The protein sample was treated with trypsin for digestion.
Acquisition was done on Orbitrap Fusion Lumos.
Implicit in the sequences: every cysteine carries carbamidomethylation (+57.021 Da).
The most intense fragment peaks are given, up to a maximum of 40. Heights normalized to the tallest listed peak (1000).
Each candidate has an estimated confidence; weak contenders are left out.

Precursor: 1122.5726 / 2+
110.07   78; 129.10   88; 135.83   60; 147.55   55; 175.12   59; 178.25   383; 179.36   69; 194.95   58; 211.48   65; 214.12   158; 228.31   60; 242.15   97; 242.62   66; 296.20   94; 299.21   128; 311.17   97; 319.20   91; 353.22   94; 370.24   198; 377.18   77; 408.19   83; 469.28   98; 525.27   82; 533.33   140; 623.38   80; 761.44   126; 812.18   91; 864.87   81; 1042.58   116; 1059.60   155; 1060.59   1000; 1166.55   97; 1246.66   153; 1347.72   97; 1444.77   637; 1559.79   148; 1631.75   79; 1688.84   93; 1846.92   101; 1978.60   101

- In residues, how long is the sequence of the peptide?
  22 residues.

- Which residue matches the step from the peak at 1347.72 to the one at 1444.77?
  Spacing 97.05 -> proline (P), residue mass 97.05.

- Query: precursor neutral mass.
  The calculation (m/z − 1.00728) × 2 returns 2243.131 Da.

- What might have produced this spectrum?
  GVGLAASEDPTWPTTLN(+0.98)TLATK
Estimated confidence: high
Other candidates: -

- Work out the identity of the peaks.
  a2+ at 129.10, b3+ at 214.12, GLA internal at 242.15, y3+ at 319.20, b6+ at 469.28, y5+ at 533.33, y7+ at 761.44, y10-H2O+ at 1042.58, y10+ at 1060.59, b12-H2O+ at 1166.55, y11+ at 1246.66, y12+ at 1347.72, y13+ at 1444.77, y14+ at 1559.79, y15+ at 1688.84, y17+ at 1846.92

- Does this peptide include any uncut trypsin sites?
  It has none.

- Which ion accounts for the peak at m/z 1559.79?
  Assignment for m/z 1559.79: y14+, i.e. the last 14 residues (DPTWPTTLNTLATK), charge 1+.